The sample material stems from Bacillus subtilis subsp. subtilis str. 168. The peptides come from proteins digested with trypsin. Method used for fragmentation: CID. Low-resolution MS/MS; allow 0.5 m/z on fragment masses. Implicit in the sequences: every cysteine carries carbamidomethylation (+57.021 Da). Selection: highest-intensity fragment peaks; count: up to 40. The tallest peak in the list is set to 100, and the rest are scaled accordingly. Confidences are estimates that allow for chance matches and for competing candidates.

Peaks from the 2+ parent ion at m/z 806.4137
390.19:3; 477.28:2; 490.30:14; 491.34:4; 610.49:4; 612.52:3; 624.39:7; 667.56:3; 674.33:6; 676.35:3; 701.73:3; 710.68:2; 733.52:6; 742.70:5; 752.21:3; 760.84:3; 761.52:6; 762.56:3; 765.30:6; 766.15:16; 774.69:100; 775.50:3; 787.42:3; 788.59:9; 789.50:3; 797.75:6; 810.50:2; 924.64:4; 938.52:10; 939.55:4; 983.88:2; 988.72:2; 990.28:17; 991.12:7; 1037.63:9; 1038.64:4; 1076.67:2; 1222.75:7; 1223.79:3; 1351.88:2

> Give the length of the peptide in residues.
Length: 13 residues.

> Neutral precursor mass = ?
The expression (m/z − 1.00728) × 2 evaluates to 1610.813 Da.

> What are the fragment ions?
477.28: y4
624.39: y5
810.50: y6
938.52: y7
1037.63: y8
1222.75: y10
1351.88: y11
676.35: y11^2
390.19: b3
674.33: b6
988.72: b8
939.55: y7 isotope
1038.64: y8 isotope
1223.79: y10 isotope

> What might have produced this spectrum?
M[Oxidation]LEGKVKWFNSEK (0.99)